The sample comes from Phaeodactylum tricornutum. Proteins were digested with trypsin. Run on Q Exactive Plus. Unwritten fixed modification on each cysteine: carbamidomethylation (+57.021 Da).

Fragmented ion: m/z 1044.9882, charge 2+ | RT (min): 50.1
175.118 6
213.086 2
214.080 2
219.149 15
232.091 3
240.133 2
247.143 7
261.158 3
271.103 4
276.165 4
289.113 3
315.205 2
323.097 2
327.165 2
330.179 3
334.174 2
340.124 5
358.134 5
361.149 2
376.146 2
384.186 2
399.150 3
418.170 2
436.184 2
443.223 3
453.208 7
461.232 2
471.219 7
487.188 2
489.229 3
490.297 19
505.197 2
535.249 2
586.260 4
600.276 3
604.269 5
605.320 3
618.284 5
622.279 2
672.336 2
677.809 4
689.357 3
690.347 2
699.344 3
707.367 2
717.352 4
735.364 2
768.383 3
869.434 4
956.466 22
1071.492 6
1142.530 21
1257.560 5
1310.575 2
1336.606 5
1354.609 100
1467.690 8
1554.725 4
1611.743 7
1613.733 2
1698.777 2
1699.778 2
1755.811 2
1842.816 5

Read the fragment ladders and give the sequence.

Precursor m/z 1044.9882 at 2+ works out to 2087.962 Da neutral mass.

Reading the y ions from the C-terminus, with water plus a proton (19.018) as the start:
y1 175.118: +156.100 = R
y2 276.165: +101.047 = T
y4 490.297: +214.132 = a mass that would fit L/I + T
y5 605.320: +115.023 = D
y6 768.383: +163.063 = Y
y7 869.434: +101.051 = T
y8 956.466: +87.032 = S
y9 1071.492: +115.026 = D
y10 1142.530: +71.038 = A
y11 1257.560: +115.030 = D
y12 1354.609: +97.049 = P
y13 1467.690: +113.081 = L/I
y14 1554.725: +87.035 = S
y15 1611.743: +57.018 = G
y16 1698.777: +87.034 = S
y17 1755.811: +57.034 = G
Going from the last y ion to the whole peptide (MH+): 333.16 = a mass that would fit F + W

b ions in order from the N-terminus, measured from a proton (1.007):
b2 247.143: +246.136 = a mass that would fit F + V
b3 334.174: +87.031 = S
b? 535.249: +201.075 = a mass that would fit N + S
b? 622.279: +87.030 = S
b? 735.364: +113.085 = L/I

Sequence with mass gaps: [246.136 Da]SGSGSLPDADSTYD[214.132 Da]TR. L is written for L/I.

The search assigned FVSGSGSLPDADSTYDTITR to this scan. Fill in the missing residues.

- FV: calculated 246.137, observed 246.136
- TI: calculated 214.132, observed 214.132
Its calculated mass is 2087.965 Da, and the precursor gives 2087.962.

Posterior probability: 0.99
Peak labels: 175.118 -> y1 | 276.165 -> y2 | 490.297 -> y4 | 605.320 -> y5 | 768.383 -> y6 | 869.434 -> y7 | 956.466 -> y8 | 1071.492 -> y9 | 1142.530 -> y10 | 1257.560 -> y11 | 1354.609 -> y12 | 677.809 -> y12(2+) | 1467.690 -> y13 | 1554.725 -> y14 | 1611.743 -> y15 | 1698.777 -> y16 | 1755.811 -> y17 | 1842.816 -> y18 | 247.143 -> b2 | 334.174 -> b3 | 535.249 -> b6 | 622.279 -> b7 | 735.364 -> b8 | 1336.606 -> y12-H2O | 604.269 -> b7-H2O | 717.352 -> b8-H2O | 219.149 -> a2 | 707.367 -> a8 | 213.086 -> int. PD | 214.080 -> int. SGS-H2O | 232.091 -> int. SGS | 289.113 -> int. SGSG | 399.150 -> int. PDAD | 1699.778 -> y16 13C